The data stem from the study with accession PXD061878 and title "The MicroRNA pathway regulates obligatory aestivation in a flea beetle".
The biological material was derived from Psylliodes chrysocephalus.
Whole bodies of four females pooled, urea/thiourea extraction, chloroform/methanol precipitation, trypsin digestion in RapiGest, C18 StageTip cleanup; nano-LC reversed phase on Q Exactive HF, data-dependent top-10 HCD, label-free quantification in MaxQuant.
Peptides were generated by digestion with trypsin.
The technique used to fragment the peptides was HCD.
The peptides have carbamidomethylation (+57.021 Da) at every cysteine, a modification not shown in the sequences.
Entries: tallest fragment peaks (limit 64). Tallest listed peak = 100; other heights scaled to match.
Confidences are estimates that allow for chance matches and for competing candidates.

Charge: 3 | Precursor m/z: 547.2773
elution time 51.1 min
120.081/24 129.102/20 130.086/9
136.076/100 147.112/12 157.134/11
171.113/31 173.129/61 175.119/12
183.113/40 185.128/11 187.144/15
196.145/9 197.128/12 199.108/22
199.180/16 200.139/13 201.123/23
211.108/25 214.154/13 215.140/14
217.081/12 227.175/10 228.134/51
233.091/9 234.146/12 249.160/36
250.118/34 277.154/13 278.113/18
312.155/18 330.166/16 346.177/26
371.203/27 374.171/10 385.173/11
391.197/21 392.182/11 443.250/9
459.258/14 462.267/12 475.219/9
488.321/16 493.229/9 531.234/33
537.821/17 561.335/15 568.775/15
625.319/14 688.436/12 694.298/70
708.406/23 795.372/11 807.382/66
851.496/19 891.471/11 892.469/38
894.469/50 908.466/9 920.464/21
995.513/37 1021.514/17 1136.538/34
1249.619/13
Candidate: LNYLDTLLYCHSK
Confidence in the match: high, 99%
Runners-up: -
Modifications: only the fixed ones; Elemental formula: C74H114N18O22S; Calculated monoisotopic mass: 1638.8076 Da; Precursor mass error: +1.5 ppm; Explained intensity: 45%; Protein: C-type lectin domain-containing protein (PSYICH_LOCUS7228, A0A9P0CVH3); Organism: Psylliodes chrysocephalus; Measured neutral mass: 1638.810 Da
Peak identities: 147.112 (y1), 234.146 (y2), 371.203 (y3), 531.234 (y4), 694.298 (y5), 807.382 (y6), 920.464 (y7), 1021.514 (y8), 1136.538 (y9), 568.775 (y9 2+), 1249.619 (y10), 625.319 (y10 2+), 228.134 (b2), 391.197 (b3), 129.102 (y1-H2O), 130.086 (y1-NH3), 211.108 (b2-NH3), 374.171 (b3-NH3), 200.139 (a2), 312.155 (int. LDT-H2O), 330.166 (int. LDT), 392.182 (int. YLD), 443.250 (int. LDTL), 493.229 (int. YLDT), 136.076 (imm(Y))